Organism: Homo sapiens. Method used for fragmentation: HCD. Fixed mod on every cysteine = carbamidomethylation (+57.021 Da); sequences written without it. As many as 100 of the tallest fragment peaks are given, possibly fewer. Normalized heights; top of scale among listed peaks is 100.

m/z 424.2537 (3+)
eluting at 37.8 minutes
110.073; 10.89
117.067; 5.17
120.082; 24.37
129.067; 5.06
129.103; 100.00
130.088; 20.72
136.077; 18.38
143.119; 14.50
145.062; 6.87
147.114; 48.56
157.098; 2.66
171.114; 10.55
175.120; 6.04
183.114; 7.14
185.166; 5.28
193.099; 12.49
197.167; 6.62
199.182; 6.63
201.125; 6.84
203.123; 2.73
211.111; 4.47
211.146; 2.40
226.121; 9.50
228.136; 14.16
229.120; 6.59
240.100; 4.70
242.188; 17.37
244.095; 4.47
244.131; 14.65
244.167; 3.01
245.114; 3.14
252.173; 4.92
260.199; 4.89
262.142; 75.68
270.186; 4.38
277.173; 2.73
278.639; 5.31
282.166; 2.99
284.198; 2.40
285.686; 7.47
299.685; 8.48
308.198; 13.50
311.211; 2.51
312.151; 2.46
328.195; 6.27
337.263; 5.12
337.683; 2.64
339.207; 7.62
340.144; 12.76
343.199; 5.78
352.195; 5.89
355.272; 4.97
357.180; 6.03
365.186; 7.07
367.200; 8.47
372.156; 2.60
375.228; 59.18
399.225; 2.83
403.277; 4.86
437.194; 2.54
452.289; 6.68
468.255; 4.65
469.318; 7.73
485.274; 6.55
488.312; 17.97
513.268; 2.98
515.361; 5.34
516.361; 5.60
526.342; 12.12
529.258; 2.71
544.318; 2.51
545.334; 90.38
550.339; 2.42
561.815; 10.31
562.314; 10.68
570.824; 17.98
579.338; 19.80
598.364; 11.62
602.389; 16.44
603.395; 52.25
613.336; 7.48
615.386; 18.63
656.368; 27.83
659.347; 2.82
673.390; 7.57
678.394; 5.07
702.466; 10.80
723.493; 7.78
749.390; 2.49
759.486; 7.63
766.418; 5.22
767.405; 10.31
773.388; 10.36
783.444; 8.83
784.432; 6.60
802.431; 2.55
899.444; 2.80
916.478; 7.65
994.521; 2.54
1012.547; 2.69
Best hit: LKLNEQGLLDK (firm)
Calculated monoisotopic mass: 1269.7293 Da; Precursor mass error: +7.9 ppm; Cleavages seen: 10 of 10; Order taken from the database: none
Ions assigned: 129.103 = y1-H2O; 545.334 = y5; 262.142 = y2; 375.228 = y3; 147.114 = y1; 656.368 = y6-NH3; 130.088 = y1-NH3; 579.338 = y10++; 570.824 = y10-NH3++; 488.312 = y4; 242.188 = b2; 244.131 = y2-H2O; 143.119 = internal GL-CO; 228.136 = internal LN; 598.364 = b5; 171.114 = internal GL; 783.444 = b7; 299.685 = b5++; 469.318 = b4; 916.478 = y8; 673.390 = y6; 201.125 = internal LD-CO; 452.289 = b4-NH3; 784.432 = y7-H2O; 229.120 = internal LD; 485.274 = internal KLNE; 328.195 = y6-H2O++; 357.180 = internal LNE; 766.418 = b7-NH3; 337.263 = b3-H2O; 355.272 = b3; 244.095 = internal NE; 245.114 = y2-NH3; 399.225 = internal GLLD; 899.444 = y8-NH3; 1012.547 = y9-NH3; 372.156 = internal NEQ; 802.431 = y7; 284.198 = internal GLL